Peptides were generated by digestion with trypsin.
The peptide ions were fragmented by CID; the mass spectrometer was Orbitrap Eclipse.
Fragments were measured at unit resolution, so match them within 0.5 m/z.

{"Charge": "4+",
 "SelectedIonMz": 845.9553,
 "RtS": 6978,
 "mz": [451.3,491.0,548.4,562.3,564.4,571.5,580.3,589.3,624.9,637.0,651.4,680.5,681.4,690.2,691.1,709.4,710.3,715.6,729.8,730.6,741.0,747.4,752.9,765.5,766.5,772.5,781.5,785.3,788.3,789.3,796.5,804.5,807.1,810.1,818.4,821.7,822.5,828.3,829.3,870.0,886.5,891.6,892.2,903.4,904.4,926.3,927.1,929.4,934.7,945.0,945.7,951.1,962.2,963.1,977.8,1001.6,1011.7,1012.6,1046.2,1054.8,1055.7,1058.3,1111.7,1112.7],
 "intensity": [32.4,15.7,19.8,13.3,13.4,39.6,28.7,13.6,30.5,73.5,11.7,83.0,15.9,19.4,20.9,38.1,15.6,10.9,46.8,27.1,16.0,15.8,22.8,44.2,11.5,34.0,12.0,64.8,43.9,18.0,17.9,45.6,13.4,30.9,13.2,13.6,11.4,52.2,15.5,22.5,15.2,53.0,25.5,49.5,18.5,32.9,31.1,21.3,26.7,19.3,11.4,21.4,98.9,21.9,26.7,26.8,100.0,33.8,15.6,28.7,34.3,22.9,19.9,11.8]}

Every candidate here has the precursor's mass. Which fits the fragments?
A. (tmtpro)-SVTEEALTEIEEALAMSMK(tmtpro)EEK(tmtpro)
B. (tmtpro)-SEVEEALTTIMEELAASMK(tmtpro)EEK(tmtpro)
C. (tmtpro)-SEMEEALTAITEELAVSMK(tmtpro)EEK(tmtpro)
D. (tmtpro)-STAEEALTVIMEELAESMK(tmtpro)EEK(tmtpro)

C: (tmtpro)-SEMEEALTAITEELAVSMK(tmtpro)EEK(tmtpro). In terms of matched b and y ions, the counts are 8 for A, 8 for B, 15 for C and 9 for D.

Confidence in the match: 99%
Ions assigned: {"y1+": 451.3, "y2+": 580.3, "y3+": 709.4, "y4++": 571.5, "y5++": 637.0, "y6++": 680.5, "y8++": 765.5, "y11++": 951.1, "y12++": 1001.6, "y13++": 1058.3, "b4+": 781.5, "b11++": 741.0, "b13++": 870.0, "b14++": 926.3, "b15++": 962.2, "b16++": 1011.7, "b18-H2O++": 1111.7, "y3+ isotope": 710.3}